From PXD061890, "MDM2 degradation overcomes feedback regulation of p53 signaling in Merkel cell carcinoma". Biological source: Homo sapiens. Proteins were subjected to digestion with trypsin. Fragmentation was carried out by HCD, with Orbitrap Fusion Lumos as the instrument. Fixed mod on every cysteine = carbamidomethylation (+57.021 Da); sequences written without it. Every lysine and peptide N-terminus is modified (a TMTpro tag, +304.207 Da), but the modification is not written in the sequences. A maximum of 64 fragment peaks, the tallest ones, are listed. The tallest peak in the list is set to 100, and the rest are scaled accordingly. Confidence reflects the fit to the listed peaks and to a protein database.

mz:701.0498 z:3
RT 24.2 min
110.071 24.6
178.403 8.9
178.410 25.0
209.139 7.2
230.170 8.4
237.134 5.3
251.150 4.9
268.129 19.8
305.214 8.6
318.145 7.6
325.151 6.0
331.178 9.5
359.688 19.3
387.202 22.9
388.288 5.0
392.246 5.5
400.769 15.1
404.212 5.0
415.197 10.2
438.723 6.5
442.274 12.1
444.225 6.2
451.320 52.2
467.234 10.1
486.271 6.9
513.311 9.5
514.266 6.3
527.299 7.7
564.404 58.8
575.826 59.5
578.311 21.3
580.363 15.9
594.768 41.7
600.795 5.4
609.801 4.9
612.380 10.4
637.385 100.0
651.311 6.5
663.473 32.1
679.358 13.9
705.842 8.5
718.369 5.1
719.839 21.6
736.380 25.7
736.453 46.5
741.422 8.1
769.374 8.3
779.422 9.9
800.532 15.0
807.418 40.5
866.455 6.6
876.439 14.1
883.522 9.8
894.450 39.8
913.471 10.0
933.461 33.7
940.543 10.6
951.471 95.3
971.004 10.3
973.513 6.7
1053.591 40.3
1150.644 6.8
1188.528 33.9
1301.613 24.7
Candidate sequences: {"HAVEGDCDIHVLK": "very strong, 99%"}
Elemental formula: C79[13C]14H151N21[15N]4O27S
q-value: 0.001
Protein match: Alpha-2-HS-glycoprotein (AHSG, P12763)
Location: 108-120
Protein's organism: Bos taurus
Measured neutral mass: 2100.128 Da
Specificity: one end was not made by the enzyme
Marked peaks: y1 at 451.32; y2 at 564.40; y3 at 663.47; y4 at 800.53; y4²⁺ at 400.77; b1 at 442.27; b2 at 513.31; b3 at 612.38; b4 at 741.42; b6 at 913.47; b8 at 1188.53; b8²⁺ at 594.77; b9 at 1301.61; b9²⁺ at 651.31; b10²⁺ at 719.84; b11²⁺ at 769.37; y10-H2O²⁺ at 736.38; imm H at 110.07; tag ion at 305.21